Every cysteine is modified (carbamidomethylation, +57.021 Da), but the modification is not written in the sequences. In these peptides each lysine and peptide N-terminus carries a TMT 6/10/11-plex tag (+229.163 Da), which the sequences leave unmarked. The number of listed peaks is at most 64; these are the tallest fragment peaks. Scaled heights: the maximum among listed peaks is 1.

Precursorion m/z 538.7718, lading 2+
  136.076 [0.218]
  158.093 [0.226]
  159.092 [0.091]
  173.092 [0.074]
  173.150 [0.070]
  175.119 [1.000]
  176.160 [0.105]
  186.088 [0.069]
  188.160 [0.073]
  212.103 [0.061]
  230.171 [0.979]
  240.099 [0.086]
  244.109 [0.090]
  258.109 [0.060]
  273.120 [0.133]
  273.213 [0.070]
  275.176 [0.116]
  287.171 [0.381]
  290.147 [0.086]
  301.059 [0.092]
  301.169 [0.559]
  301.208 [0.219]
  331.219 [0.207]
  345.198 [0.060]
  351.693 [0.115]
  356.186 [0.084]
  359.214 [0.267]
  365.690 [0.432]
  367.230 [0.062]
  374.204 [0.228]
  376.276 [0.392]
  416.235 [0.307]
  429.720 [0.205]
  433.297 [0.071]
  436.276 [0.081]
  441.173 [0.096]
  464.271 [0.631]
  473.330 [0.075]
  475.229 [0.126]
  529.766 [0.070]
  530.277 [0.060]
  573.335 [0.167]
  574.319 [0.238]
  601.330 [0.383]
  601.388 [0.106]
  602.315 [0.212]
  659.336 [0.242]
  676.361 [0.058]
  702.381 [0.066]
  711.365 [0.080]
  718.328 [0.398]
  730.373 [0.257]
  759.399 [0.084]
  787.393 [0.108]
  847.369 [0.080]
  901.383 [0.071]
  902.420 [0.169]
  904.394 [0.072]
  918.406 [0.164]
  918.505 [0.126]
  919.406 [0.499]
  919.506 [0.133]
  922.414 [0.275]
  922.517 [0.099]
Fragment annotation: y1-NH3+ at 158.09; imm W at 159.09; y1+ at 175.12; tag ion at 230.17; y2-NH3+ at 273.12; y2+ at 290.15; a1+ at 331.22; b1+ at 359.21; b2+ at 416.24; y4+ at 475.23; prec-H2O++ at 529.77; a3+ at 574.32; b3+ at 602.32; b4+ at 659.34; y6+ at 718.33; a5+ at 759.40; b5+ at 787.39; b6+ at 902.42
Match: EGWGQDR
ID confidence: 0.99
Alternative assignments: none found
Modified residues: only the fixed ones
Elemental formula: C43[13C]4H70N13[15N]O15
Precursor error: +3.8 ppm
Matched intensity: 39%
Bond coverage: 6 of 6
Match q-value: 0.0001
Taxon: Mus musculus

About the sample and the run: Organism(s): Mus musculus. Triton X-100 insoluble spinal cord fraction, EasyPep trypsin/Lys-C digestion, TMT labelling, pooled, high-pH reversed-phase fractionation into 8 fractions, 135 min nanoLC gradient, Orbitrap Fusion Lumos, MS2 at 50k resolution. Recorded for this sample: material: spinal cord, Triton X-100 insoluble fraction; extract: 0.5% Triton X-100 insoluble fraction. Protease: trypsin. What were the spectra measured on? Orbitrap Fusion Lumos.